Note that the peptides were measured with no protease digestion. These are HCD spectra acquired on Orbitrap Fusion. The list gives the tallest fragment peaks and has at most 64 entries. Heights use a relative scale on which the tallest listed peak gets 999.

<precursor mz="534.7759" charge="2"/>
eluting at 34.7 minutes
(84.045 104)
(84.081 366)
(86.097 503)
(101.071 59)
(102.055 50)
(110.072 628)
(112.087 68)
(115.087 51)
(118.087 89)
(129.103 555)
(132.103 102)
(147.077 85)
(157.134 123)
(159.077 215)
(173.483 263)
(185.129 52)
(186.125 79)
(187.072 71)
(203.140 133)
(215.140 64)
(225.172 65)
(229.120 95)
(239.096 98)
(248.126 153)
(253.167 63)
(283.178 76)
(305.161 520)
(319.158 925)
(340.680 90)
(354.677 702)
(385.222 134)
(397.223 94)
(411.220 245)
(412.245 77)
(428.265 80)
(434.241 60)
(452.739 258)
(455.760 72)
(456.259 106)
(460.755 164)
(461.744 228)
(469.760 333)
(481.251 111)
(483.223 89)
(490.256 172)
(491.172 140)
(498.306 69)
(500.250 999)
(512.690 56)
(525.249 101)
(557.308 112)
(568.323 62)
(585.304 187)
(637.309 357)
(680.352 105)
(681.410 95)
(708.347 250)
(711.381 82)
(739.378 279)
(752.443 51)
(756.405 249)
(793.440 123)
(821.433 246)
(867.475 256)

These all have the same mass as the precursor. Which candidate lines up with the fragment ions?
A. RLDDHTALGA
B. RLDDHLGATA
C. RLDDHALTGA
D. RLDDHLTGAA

Final answer: C, RLDDHALTGA.

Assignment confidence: 99%
Matched peaks: 86.10 imm(L/I), 110.07 imm(H), 112.09 imm(R-NH3), 147.08 y2, 157.13 AL-CO internal, 159.08 TG internal, 185.13 AL internal, 215.14 LT internal, 229.12 LD internal, 248.13 y3, 253.17 b2-NH3, 319.16 b5++, 354.68 b6++, 385.22 b3, 411.22 b7++, 452.74 b8-H2O++, 461.74 b8++, 481.25 b9-H2O++, 483.22 b4-NH3, 490.26 b9++, 500.25 b4, 637.31 b5, 680.35 a6, 708.35 b6, 793.44 a7, 821.43 b7